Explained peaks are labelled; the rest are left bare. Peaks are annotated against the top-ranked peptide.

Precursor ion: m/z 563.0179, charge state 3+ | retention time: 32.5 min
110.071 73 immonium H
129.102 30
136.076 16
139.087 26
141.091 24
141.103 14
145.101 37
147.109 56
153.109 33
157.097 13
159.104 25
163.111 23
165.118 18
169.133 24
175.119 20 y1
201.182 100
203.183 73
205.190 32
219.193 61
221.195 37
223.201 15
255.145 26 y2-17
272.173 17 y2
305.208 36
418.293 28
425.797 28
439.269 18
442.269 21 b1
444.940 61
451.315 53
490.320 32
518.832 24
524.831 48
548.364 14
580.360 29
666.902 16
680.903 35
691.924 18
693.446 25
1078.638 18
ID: [iTRAQ8plex]-HIDK[iTRAQ8plex]LSLPR (good, 90%)
Modifications: an iTRAQ 8-plex tag on the N-terminus and an iTRAQ 8-plex tag on K4
Elemental formula: C62[13C]14H131N21[15N]2O19
Calculated monoisotopic mass: 1686.0402 Da
Precursor mass error: -4.9 ppm
Bond coverage: 3 of 8
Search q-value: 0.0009

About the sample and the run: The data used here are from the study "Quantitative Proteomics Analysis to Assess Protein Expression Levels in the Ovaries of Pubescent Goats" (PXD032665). Source organism: Capra hircus. The sample: strain: Anhui white goat; material: ovary; itraq mix: prepubertal and pubertal ovaries. Protease used: trypsin. Measured on Q Exactive HF.